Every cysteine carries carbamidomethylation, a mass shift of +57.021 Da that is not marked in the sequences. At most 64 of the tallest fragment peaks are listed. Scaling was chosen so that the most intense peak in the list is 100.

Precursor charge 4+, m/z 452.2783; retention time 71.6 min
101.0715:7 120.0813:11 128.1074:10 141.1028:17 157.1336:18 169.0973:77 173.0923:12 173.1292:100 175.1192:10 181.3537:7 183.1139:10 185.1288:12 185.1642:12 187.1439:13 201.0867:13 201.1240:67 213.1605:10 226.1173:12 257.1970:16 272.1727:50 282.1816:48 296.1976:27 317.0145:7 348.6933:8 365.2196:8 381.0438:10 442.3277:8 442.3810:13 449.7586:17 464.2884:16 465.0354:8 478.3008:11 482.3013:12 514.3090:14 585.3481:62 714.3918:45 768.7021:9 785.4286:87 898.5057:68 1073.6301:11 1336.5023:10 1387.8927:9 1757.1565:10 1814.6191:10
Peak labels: a2 (173.1292) | y7 (785.4286) | int(PA) (169.0973) | y8 (898.5057) | b2 (201.1240) | y5 (585.3481) | y2 (272.1727) | int(LPA) (282.1816) | y6 (714.3918) | b3-H2O (296.1976) | int(AL-CO) (157.1336) | y8(2+) (449.7586) | int(PA-CO) (141.1028) | b5-H2O (464.2884) | y4 (514.3090) | int(AE) (201.0867) | b5 (482.3013) | int(VL-CO) (185.1642) | int(AE-CO) (173.0923) | int(AL) (185.1288) | y1 (175.1192) | b2-H2O (183.1139) | int(VL) (213.1605) | y6-H2O(2+) (348.6933)
Peptide matches:
1. VTLPALITVLAEANKPR (very strong)
Modifications: none
Formula: C82H144N22O23
Precursor mass error: +3.7 ppm
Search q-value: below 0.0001
Source protein: Electron transfer flavoprotein subunit beta (etfB, A0A0B7GYW9)
Position in protein: 170-186
Measured neutral mass: 1805.084 Da
Residues whose order the peaks leave open: V1-T2, L3-A5, L6-V9, N14-K15

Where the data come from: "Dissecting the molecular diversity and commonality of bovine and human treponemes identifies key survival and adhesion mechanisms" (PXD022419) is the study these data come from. Protein digestion was performed with trypsin. Instrument used: Q Exactive.